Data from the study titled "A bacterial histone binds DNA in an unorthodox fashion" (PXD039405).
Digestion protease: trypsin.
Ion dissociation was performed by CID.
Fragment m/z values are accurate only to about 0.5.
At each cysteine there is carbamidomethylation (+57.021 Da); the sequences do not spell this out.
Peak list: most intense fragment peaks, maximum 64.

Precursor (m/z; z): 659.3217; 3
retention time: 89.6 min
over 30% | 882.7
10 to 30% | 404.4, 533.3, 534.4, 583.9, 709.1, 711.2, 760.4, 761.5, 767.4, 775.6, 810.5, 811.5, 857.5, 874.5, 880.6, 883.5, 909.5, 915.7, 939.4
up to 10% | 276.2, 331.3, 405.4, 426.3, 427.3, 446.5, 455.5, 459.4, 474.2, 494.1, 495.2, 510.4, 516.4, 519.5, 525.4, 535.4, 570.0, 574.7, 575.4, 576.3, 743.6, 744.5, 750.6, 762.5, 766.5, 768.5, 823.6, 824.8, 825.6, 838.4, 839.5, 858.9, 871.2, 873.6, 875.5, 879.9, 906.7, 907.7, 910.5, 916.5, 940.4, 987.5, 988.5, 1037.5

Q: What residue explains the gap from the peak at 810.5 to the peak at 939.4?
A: The residue mass of glutamate (E) is 129.0, which matches the gap of 128.9.

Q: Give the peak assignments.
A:
331.3  y3
455.5  b8++
459.4  y4
519.5  b9++
525.4  y9-H2O++
570.0  y10++
583.9  b10++
709.1  b12++
810.5  y7
811.5  y7 M+1
823.6  b14++
838.4  b7
839.5  b7 M+1
879.9  b15++
909.5  b8
910.5  b8 M+1
915.7  b16++
939.4  y8
940.4  y8 M+1
1037.5  b9

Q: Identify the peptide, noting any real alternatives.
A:
* LHITEDEAQEYSTQLAK: strong, 90%

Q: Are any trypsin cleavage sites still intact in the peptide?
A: It has none.

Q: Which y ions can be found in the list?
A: y3, y4, y7, y8 and y10.

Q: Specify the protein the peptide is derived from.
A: Aspartyl/glutamyl-tRNA(Asn/Gln) amidotransferase subunit C (gatC, Q6MRL8, Bdellovibrio bacteriovorus), residues 16 to 32.

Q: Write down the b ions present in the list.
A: b7, b8, b9, b10, b12, b14, b15 and b16.